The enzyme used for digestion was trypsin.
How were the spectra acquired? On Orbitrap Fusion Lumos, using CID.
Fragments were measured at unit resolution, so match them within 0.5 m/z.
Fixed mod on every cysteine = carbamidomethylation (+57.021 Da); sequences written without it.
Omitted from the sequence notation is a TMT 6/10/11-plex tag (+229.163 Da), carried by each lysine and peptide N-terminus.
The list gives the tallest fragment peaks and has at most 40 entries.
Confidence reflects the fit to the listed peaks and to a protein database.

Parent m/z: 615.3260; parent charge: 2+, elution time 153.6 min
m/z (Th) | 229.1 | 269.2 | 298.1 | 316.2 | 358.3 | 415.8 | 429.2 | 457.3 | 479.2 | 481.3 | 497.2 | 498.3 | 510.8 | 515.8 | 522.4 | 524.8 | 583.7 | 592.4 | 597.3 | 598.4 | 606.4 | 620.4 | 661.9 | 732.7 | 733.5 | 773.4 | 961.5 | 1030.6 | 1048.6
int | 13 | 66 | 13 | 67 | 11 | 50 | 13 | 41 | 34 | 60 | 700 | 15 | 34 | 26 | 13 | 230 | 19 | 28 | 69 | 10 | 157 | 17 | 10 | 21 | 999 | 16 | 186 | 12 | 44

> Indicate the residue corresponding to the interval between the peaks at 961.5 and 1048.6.
The residue matching the gap of 87.1 is serine (S), residue mass 87.0.

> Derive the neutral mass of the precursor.
Neutral mass = 2 × (m/z − 1.00728) = 1228.637 Da.

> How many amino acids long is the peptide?
Peptide length = 8 residues.

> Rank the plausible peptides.
QVYLPMSY [confident, 99%]

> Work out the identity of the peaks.
ion	m/z
y2+	269.2
b1+	358.3
b2+	457.3
y4-H2O+	479.2
y4+	497.2
y4+ 13C	498.3
precursor-H2O++	606.4
b3+	620.4
b4+	733.5
b6+	961.5
b7-H2O+	1030.6
b7+	1048.6

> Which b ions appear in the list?
b1, b2, b3, b4, b6 and b7.

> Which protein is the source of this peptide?
Lanosterol synthase (LSS, P48449), residues 235 to 242.

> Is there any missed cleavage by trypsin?
The peptide contains none.

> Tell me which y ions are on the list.
y2 and y4.